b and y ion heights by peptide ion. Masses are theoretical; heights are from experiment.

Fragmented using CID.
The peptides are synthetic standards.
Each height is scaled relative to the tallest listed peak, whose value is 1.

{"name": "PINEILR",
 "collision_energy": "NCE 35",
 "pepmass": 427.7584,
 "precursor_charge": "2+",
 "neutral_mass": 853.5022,
 "mz_values": [175.119, 211.144, 288.203, 325.187, 401.287, 454.230, 530.330, 567.314, 644.373, 680.398, 757.457],
 "intensity_values": [0.04, 0.19, 0.05, 0.06, 0.09, 0.04, 0.11, 0.02, 1.00, 0.02, 0.11],
 "ann": ["y1", "b2", "y2", "b3", "y3", "b4", "y4", "b5", "y5", "b6", "y6"]}

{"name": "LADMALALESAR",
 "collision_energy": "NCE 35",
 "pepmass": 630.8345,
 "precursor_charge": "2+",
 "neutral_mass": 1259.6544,
 "mz_values": [185.128, 246.156, 300.155, 333.188, 431.196, 462.231, 502.233, 538.774, 574.292, 575.315, 615.317, 646.352, 686.354, 759.436, 799.438, 830.473, 928.481, 961.514, 1015.513, 1076.541, 1086.550],
 "intensity_values": [0.02, 0.12, 0.16, 0.47, 0.08, 0.87, 0.44, 0.06, 0.03, 0.82, 0.66, 1.00, 0.57, 0.77, 0.59, 0.36, 0.42, 0.09, 0.17, 0.20, 0.04],
 "ann": ["b2", "y2", "b3", "y3", "b4", "y4", "b5", "y10(2+)", "y11(2+)", "y5", "b6", "y6", "b7", "y7", "b8", "y8", "b9", "y9", "b10", "y10", "b11"]}

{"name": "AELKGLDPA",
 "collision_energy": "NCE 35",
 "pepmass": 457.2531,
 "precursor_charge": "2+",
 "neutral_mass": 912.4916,
 "mz_values": [187.108, 201.087, 250.147, 300.671, 302.135, 314.171, 357.213, 364.203, 412.729, 415.219, 421.735, 442.266, 472.240, 499.287, 600.335, 612.372, 713.419, 727.398, 824.451, 842.462],
 "intensity_values": [0.32, 0.16, 0.01, 0.05, 0.16, 0.07, 0.08, 0.18, 1.00, 0.06, 0.21, 0.17, 0.02, 0.01, 0.14, 0.21, 0.28, 0.49, 0.03, 0.01],
 "ann": ["y2", "b2", "b5(2+)", "y6(2+)", "y3", "b3", "y7(2+)", "b7(2+)", "b8(2+)", "y4", "y8(2+)", "b4", "y5", "b5", "y6", "b6", "y7", "b7", "b8", "y8"]}

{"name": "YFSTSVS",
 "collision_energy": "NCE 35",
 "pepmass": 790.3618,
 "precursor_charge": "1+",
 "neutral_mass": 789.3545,
 "mz_values": [311.139, 393.198, 398.171, 480.230, 499.219, 586.251, 685.319],
 "intensity_values": [0.06, 0.04, 0.04, 0.12, 0.06, 0.22, 1.00],
 "ann": ["b2", "y4", "b3", "y5", "b4", "b5", "b6"]}

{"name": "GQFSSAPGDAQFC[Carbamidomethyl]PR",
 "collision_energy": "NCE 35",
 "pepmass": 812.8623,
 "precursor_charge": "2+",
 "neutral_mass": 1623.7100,
 "mz_values": [272.172, 333.156, 432.202, 507.220, 524.237, 578.257, 579.271, 707.329, 720.322, 778.366, 847.358, 893.393, 918.395, 950.415, 1046.454, 1047.468, 1118.505, 1193.522, 1205.537, 1292.569, 1353.553, 1439.637],
 "intensity_values": [0.02, 0.01, 0.06, 0.01, 0.03, 0.16, 0.07, 0.04, 0.08, 0.05, 0.02, 0.02, 0.02, 0.02, 0.03, 1.00, 0.11, 0.05, 0.06, 0.04, 0.04, 0.01],
 "ann": ["y2", "b3", "y3", "b5", "y9(2+)", "b6", "y4", "y5", "y13(2+)", "y6", "b9", "y7", "b10", "y8", "b11", "y9", "y10", "b12", "y11", "y12", "b13", "y13"]}

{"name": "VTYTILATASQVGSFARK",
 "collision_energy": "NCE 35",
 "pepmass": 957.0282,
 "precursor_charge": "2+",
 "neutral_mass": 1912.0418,
 "mz_values": [303.214, 465.234, 521.319, 525.788, 578.318, 608.352, 665.373, 668.373, 691.403, 724.915, 762.440, 764.441, 775.438, 856.970, 863.487, 883.975, 892.500, 907.494, 934.524, 979.532, 1021.556, 1050.569, 1149.615, 1151.617, 1222.654, 1248.683, 1335.738, 1448.822, 1549.870, 1766.944],
 "intensity_values": [0.04, 0.11, 0.19, 0.04, 0.07, 0.11, 0.48, 0.11, 0.07, 0.15, 0.11, 0.33, 0.26, 0.30, 0.19, 0.22, 0.63, 0.19, 0.85, 0.67, 0.15, 0.56, 0.07, 1.00, 0.85, 0.07, 0.74, 0.07, 0.07, 0.11],
 "ann": ["y2", "b4", "y4", "y10(2+)", "b5", "y5", "y6", "y13(2+)", "b6", "y14(2+)", "b7", "y7", "y15(2+)", "y16(2+)", "b8", "b17(2+)", "y8", "y17(2+)", "b9", "y9", "b10", "y10", "b11", "y11", "y12", "b12", "y13", "y14", "y15", "b17"]}

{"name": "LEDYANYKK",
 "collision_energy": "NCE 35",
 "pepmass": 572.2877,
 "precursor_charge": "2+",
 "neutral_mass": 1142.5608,
 "mz_values": [243.134, 275.208, 312.179, 358.161, 393.711, 438.271, 451.224, 499.235, 515.746, 521.224, 552.314, 592.261, 623.351, 706.304, 786.414, 869.368, 901.441, 997.463, 1030.484],
 "intensity_values": [0.23, 0.04, 0.02, 0.27, 0.07, 0.08, 0.38, 0.02, 0.24, 0.04, 0.16, 0.02, 0.28, 0.04, 0.44, 0.06, 1.00, 0.10, 0.10],
 "ann": ["b2", "y2", "y5(2+)", "b3", "y6(2+)", "y3", "y7(2+)", "b8(2+)", "y8(2+)", "b4", "y4", "b5", "y5", "b6", "y6", "b7", "y7", "b8", "y8"]}

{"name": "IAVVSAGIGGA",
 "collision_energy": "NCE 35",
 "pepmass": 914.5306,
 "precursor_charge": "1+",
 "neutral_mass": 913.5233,
 "mz_values": [374.203, 383.265, 445.241, 470.297, 532.273, 541.334, 598.356, 631.341, 711.440, 730.409, 768.461, 801.446, 825.483],
 "intensity_values": [0.02, 0.05, 0.10, 0.02, 0.22, 0.17, 0.32, 0.13, 1.00, 0.08, 0.47, 0.07, 0.93],
 "ann": ["y5", "b4", "y6", "b5", "y7", "b6", "b7", "y8", "b8", "y9", "b9", "y10", "b10"]}

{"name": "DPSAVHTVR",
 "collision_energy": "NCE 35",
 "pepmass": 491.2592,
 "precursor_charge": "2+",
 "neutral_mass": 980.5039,
 "mz_values": [256.651, 300.119, 341.703, 371.156, 375.235, 385.219, 433.746, 470.225, 512.294, 607.283, 611.362, 682.399, 769.432],
 "intensity_values": [0.01, 0.01, 0.02, 0.02, 0.04, 0.10, 1.00, 0.06, 0.13, 0.02, 0.09, 0.05, 0.03],
 "ann": ["y4(2+)", "b3", "y6(2+)", "b4", "y3", "y7(2+)", "y8(2+)", "b5", "y4", "b6", "y5", "y6", "y7"]}

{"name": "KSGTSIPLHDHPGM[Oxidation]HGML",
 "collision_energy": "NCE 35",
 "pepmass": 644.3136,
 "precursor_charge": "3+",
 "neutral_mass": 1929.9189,
 "mz_values": [216.134, 263.142, 320.164, 374.203, 379.670, 448.199, 457.223, 461.235, 505.713, 518.775, 574.320, 587.304, 604.258, 630.784, 635.831, 661.280, 664.341, 671.372, 679.311, 735.853, 737.859, 758.332, 779.369, 784.456, 806.388, 829.893, 834.899, 858.403, 895.391, 900.419, 901.919, 921.515, 1010.418, 1036.542, 1357.614],
 "intensity_values": [0.01, 0.01, 0.02, 0.01, 0.02, 0.07, 0.04, 0.05, 0.04, 0.14, 0.16, 0.26, 0.04, 0.06, 0.25, 0.03, 0.02, 0.02, 0.14, 0.03, 0.04, 0.21, 0.07, 0.08, 0.17, 0.03, 0.11, 0.23, 0.09, 0.12, 1.00, 0.02, 0.04, 0.08, 0.03],
 "ann": ["b2", "y2", "y3", "b4", "y7(2+)", "y8(2+)", "y4", "b5", "y9(2+)", "b10(2+)", "b6", "b11(2+)", "y5", "y11(2+)", "b12(2+)", "y6", "b13(2+)", "b7", "y12(2+)", "y13(2+)", "b14(2+)", "y7", "y14(2+)", "b8", "b15(2+)", "y15(2+)", "b16(2+)", "y16(2+)", "y8", "b17(2+)", "y17(2+)", "b9", "y9", "b10", "y12"]}